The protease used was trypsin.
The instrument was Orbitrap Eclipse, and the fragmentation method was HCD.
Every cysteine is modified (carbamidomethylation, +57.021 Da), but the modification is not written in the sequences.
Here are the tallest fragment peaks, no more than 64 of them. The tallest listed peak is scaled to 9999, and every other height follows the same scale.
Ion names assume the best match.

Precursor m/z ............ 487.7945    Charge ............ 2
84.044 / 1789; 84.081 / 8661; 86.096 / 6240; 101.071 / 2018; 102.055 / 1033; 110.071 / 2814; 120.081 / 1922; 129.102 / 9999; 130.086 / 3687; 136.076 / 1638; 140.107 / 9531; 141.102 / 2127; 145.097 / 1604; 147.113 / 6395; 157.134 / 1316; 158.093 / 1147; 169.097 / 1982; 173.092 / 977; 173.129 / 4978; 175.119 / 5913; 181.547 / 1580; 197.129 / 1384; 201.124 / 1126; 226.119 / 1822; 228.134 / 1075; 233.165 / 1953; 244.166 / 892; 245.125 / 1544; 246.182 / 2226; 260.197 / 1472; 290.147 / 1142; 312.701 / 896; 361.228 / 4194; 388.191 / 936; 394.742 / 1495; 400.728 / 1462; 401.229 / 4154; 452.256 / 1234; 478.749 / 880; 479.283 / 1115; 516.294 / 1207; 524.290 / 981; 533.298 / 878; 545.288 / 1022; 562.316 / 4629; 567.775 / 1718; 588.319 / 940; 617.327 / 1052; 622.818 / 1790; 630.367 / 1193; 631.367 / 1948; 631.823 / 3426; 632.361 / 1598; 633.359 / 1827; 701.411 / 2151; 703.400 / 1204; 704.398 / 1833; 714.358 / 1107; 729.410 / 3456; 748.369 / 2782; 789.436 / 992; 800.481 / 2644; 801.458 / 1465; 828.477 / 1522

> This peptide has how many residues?
The peptide is 8 residues long.

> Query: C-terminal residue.
Lysine [K].

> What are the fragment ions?
- 147.113: y_1
- 246.182: y_2
- 244.166: y_4^2
- 545.288: b_5
- 729.410: b_6
- 828.477: b_7
- 129.102: y_1-H2O
- 130.086: y_1-NH3
- 801.458: y_7-NH3
- 701.411: a_6
- 800.481: a_7
- 479.283: prec-NH3^2
- 84.081: Imm-K-NH3
- 86.096: Imm-L/I

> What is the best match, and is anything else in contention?
RLMSGK[Propionyl]VK - fairly high, 90%